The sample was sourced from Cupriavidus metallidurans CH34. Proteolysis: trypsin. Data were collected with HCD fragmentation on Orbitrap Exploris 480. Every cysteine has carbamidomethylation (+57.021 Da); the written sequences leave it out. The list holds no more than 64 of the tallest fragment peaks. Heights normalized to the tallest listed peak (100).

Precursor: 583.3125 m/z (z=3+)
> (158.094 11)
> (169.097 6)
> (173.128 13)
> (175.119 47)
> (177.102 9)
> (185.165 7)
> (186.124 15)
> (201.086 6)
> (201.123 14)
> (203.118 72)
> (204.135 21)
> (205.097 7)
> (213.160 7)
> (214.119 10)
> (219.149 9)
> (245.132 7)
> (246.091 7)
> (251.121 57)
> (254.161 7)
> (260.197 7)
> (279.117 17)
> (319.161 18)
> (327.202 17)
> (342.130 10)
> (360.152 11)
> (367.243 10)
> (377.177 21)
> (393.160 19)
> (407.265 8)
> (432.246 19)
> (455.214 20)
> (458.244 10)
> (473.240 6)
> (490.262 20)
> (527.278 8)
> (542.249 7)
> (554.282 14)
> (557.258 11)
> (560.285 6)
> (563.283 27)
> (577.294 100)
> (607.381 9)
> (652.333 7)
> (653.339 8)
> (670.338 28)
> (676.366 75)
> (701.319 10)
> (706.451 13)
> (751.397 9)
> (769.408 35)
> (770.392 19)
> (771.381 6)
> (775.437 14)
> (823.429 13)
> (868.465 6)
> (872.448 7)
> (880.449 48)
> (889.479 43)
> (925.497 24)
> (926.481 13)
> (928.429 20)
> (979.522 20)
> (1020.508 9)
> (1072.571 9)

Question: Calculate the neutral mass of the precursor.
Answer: 1746.916 Da, i.e. (m/z − 1.00728) × 3.

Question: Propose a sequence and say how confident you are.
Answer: KSPDELVVGFVSISDR
Probability: 99%

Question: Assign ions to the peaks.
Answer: y1-NH3 158.094, SI-CO internal 173.128, y1 175.119, GF-CO internal 177.102, LV-CO internal 185.165, SI internal 201.123, GF internal 205.097, LV internal 213.160, PDE internal 342.130, y3-NH3 360.152, y3 377.177, PDEL internal 455.214, y4-NH3 473.240, y4 490.262, PDELV internal 554.282, b5 557.258, y5 577.294, b6-H2O 652.333, b6 670.338, y6 676.366, b7-H2O 751.397, b7 769.408, y7 823.429, y8 880.449, b9 925.497, y9 979.522, b10 1072.571
Another precursor seems to contribute: RPLCQDTGIVTVFLK/3 at m/z 582.99, with b2 254.161, y2 260.197, b3 367.243, y3 407.265, b4 527.278, y5 607.381, y6 706.451, b8 928.429